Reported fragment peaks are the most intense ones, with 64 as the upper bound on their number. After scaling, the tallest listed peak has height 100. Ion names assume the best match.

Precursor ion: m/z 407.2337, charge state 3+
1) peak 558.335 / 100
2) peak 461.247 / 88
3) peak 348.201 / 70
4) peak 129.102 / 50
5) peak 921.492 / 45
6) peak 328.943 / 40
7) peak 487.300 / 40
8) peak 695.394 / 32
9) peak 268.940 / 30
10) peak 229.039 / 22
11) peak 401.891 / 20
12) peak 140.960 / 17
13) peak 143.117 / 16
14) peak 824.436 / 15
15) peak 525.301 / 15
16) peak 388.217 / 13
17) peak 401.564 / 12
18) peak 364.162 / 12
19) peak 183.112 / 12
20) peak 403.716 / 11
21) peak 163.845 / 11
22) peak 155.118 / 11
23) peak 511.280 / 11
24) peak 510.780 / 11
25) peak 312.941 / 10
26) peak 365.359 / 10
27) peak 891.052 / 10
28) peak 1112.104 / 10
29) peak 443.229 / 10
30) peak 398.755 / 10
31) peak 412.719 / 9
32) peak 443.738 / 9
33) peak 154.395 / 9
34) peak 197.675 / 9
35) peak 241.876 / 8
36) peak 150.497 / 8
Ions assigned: 487.30 -> y4 | 558.34 -> y5 | 695.39 -> y6 | 348.20 -> y6(2+) | 824.44 -> y7 | 412.72 -> y7(2+) | 921.49 -> y8 | 461.25 -> y8(2+) | 510.78 -> y9(2+) | 525.30 -> b5 | 403.72 -> y7-H2O(2+) | 183.11 -> b2-NH3 | 401.56 -> p-NH3(3+) | 364.16 -> internal PEH | 511.28 -> y9(2+) iso1
Candidates, best first:
- KAVPEHAARLQ, probability 0.99
PTMs: none
Molecular formula: C53H90N18O15
Theoretical neutral mass: 1218.6833 Da
Precursor error: -3.3 ppm
Share of listed intensity explained: 59%
Bonds covered: 6 of 10
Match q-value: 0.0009
Protein: Dynactin subunit 3 (DCTN3, O75935)
Precursor neutral mass: 1218.679 Da
Cleavage: one end was not made by the enzyme
Stretches of unproven order: K1-A2, A8-Q11

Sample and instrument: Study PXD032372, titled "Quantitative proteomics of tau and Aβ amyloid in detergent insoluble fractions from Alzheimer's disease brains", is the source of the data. Material from Homo sapiens was analysed. Sample conditions: material: frontal cortex; clinical group: Alzheimer's disease. The protease used was Lys-N. Fragmentation: HCD; instrument: Orbitrap Eclipse.